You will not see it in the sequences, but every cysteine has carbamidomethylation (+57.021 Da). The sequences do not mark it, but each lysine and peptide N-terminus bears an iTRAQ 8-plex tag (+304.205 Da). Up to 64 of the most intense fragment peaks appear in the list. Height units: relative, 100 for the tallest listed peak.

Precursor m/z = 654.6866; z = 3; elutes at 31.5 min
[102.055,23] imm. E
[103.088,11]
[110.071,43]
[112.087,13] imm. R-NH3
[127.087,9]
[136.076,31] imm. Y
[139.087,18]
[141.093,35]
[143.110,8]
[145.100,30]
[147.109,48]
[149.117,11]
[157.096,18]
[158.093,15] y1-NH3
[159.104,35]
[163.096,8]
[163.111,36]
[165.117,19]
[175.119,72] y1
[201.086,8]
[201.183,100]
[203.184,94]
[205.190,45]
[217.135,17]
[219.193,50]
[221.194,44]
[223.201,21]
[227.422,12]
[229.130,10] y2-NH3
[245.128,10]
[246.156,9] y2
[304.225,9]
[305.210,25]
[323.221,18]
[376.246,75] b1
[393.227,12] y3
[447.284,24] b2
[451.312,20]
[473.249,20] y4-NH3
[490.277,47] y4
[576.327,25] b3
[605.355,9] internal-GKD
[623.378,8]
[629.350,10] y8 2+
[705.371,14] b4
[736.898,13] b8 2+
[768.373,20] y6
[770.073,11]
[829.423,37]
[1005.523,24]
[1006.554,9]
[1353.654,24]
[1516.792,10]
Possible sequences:
* AAEEGKDYPFAR: 0.99
Modified residues: only the fixed ones | Molecular formula: C74[13C]14H136N22[15N]2O26 | Calculated monoisotopic mass: 1961.0468 Da | Precursor mass error: -4.5 ppm | Matched intensity: 32% | Bonds covered: 9 of 11 | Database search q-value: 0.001 | Neutral mass: 1961.038 Da | Order taken from the database: G5-K6, D7-Y8

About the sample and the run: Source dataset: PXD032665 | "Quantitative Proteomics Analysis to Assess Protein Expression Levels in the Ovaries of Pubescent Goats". The sample comes from Capra hircus. Recorded for this sample: strain: Anhui white goat; material: ovary; itraq mix: prepubertal and pubertal ovaries. The proteins underwent trypsin digestion. MS instrument: Q Exactive HF.